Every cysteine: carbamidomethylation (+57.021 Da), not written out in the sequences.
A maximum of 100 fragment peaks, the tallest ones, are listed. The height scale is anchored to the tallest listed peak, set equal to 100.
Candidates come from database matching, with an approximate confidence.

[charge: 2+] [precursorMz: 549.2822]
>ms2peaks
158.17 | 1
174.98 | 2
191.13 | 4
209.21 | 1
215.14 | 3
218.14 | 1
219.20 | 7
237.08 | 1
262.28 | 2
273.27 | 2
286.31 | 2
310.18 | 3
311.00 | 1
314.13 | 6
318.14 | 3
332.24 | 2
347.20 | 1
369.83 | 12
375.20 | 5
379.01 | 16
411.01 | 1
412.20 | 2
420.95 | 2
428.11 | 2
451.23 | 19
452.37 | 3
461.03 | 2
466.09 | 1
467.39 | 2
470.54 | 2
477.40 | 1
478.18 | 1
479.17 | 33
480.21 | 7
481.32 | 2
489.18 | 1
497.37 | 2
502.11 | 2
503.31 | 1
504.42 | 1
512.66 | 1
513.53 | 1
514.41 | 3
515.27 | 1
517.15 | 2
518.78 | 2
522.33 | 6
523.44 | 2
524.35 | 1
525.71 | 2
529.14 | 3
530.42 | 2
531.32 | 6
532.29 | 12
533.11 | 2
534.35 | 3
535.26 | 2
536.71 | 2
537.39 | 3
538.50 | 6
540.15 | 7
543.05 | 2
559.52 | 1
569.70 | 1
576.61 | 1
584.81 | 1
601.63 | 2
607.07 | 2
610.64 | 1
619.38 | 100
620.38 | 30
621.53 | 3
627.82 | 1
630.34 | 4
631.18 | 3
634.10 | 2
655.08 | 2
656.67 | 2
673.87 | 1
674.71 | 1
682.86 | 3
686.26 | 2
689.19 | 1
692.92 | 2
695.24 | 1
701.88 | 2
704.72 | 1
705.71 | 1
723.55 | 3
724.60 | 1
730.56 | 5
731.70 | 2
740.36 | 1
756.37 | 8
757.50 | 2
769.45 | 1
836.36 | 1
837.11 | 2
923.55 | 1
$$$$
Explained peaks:
| m/z | ion |
|---|---|
| 174.98 | y1 +R |
| 375.20 | y3 +LS |
| 522.33 | y4 +F |
| 619.38 | y5 +P |
| 310.18 | y5++ |
| 756.37 | y6 +H |
| 379.01 | y6++ |
| 479.17 | b4 |
| 369.83 | y6-H2O++ |
| 215.14 | a2 |
| 314.13 | a3 |
| 451.23 | a4 |
| 480.21 | b4 isotope |
| 523.44 | y4 isotope |
| 620.38 | y5 isotope |
| 757.50 | y6 isotope |
Candidate peptides:
  [Ammonia-loss]-CVVHPFLSR	confident
Modifications: ammonia loss on the N-terminus
Chemical formula: C50H76N14O12S
Theoretical neutral mass: 1096.5488 Da
Precursor mass error: +1.0 ppm
Share of listed intensity explained: 58%
Bond coverage: 5 of 8
Protein: Valine--tRNA ligase (Vars1, Q9Z1Q9)
Taxon: Mus musculus
Precursor neutral mass: 1096.550 Da
Order not fixed by the main ion series: C1-V3, L7-S8

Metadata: Sample organism: Mus musculus. Experimental condition: strain: 4T1; material: extracellular vesicles; treatment: vehicle (cremophor); time: 72 h; medium: EV-depleted medium with 5% FBS. Measurements were performed with LTQ Orbitrap Elite as the instrument. Fragment m/z values are accurate only to about 0.5.